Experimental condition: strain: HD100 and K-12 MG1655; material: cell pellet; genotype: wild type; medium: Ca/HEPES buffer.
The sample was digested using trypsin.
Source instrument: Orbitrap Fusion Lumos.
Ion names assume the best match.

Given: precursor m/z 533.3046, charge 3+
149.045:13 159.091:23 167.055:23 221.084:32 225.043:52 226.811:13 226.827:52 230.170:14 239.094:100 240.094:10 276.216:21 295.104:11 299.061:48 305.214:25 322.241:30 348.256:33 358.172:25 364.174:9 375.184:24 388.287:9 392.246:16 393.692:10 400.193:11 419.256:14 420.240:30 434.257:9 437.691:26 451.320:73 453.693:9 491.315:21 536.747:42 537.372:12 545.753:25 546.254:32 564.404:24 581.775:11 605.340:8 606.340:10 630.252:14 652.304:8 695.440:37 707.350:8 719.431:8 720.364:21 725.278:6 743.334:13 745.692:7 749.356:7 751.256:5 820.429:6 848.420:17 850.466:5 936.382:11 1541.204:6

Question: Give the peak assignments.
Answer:
ion	m/z
W immonium	159.091
intact tag	305.214
b1	419.256
y1	451.320
y2	564.404
b2	605.340
b3	720.364
a4	820.429
b4	848.420

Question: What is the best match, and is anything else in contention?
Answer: (tmtpro)-NWDQWIK(tmtpro)
Probability: 99%

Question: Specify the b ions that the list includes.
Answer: b1, b2, b3 and b4.

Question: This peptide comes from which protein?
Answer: Activator of Hsp90 ATPase homologue 1/2-like C-terminal domain-containing protein (Bd3635, Q6MHB5), residues 27 to 33.